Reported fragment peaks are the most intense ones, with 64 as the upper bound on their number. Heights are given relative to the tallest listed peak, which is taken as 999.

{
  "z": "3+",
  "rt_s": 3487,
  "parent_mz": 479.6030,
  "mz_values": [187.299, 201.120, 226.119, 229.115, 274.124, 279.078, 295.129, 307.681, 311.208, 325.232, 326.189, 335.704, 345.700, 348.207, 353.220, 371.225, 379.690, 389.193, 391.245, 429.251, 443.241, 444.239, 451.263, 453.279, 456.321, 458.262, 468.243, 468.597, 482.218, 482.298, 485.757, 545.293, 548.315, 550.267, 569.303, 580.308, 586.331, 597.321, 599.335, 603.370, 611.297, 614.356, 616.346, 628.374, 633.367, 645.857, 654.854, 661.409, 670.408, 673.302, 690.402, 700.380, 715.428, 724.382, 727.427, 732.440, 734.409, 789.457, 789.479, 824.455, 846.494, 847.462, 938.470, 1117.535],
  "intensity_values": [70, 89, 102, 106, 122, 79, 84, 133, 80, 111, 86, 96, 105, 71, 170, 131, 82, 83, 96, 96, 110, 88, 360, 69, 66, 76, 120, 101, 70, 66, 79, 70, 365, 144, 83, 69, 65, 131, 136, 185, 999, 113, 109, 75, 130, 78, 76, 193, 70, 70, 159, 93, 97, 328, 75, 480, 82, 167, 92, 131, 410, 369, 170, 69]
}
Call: KEIKDVLC(cam)YLR [99%]
Monoisotopic mass: 1435.7857 Da
Share of listed intensity explained: 33%
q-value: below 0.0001
Precursor neutral mass: 1435.787 Da
What each peak is:
451.263: y3
611.297: y4
724.382: y5
938.470: y7
654.854: y10^2
371.225: b3
614.356: b5
307.681: b5^2
645.857: y10-H2O^2
353.220: b3-H2O
482.298: b4-NH3
597.321: b5-NH3
348.207: b6-H2O^2
550.267: int(LC(cam)YL)

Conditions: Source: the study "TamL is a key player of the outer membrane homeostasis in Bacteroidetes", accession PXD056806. The biological material was derived from Flavobacterium johnsoniae. Experimental condition: medium: CYE medium. For digestion, trypsin was used. Mass spectrometer used: timsTOF Pro.